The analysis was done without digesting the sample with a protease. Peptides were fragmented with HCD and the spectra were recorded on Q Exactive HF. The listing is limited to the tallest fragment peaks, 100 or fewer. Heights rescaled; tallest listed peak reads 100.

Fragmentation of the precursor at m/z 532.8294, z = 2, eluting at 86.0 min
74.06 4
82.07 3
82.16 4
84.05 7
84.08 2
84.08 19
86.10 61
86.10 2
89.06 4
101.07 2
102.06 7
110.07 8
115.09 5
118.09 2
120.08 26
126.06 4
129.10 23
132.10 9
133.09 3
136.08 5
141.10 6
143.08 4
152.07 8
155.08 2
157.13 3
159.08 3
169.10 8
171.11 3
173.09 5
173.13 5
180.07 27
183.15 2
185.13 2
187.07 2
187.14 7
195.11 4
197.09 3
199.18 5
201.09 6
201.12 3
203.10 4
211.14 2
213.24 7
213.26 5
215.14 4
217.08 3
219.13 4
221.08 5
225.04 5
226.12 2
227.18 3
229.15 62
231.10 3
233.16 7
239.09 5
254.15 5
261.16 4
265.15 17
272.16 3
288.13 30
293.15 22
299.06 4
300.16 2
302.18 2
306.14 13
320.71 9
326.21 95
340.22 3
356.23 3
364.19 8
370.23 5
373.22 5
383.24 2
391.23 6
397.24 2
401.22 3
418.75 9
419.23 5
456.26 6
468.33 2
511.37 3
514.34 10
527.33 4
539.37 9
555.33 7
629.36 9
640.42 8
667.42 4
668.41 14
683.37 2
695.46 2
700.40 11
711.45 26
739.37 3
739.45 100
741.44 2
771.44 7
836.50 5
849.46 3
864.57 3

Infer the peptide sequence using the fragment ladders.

Precursor at m/z 532.8294 and 2+, hence neutral mass 1063.644 Da.

With water plus a proton (19.018) as the starting point, the y ladder from the C-terminus reads:
y1 132.10: +113.08 = L/I
y2 229.15: +97.05 = P
y3 326.21: +97.06 = P
y4 397.24: +71.03 = A
y ion 864.57: +467.33 = a gap, not read here
From the final y ion to the whole peptide (MH+): 200.08 = a gap consistent with A + E, or C + P

b series, reading in from the N-terminus, initial value a proton (1.007):
b2 201.09: +200.08 = a gap consistent with A + E
b3 300.16: +99.07 = V
b4 456.26: +156.10 = R
b5 555.33: +99.07 = V
b6 668.41: +113.08 = L/I
b7 739.45: +71.04 = A
b8 836.50: +97.05 = P
Between the last b ion and the whole peptide (MH+ - H2O): 210.14 = a gap consistent with L/I + P

These singly charged ions give only part of the sequence: [200.08]VRVLAPPL. Leu and Ile weigh the same, so both are written L.

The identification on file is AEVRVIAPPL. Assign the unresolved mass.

The gap of 200.08 is AE, calculated 200.080.
Whole peptide: calculated 1063.639 Da, measured 1063.644.

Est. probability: 99%
Peak identities:
  132.10 y_1
  229.15 y_2
  326.21 y_3
  397.24 y_4
  864.57 y_8
  201.09 b_2
  300.16 b_3
  456.26 b_4
  555.33 b_5
  668.41 b_6
  739.45 b_7
  370.23 b_7^2
  836.50 b_8
  418.75 b_8^2
  211.14 y_2-H2O
  173.09 a_2
  272.16 a_3
  527.33 a_5
  640.42 a_6
  711.45 a_7
  141.10 internal AP-CO
  157.13 internal IA-CO
  169.10 internal AP
  185.13 internal IA
  195.11 internal PP
  468.33 internal VRVI
  84.05 E-H2O immonium
  86.10 L/I immonium
  102.06 E immonium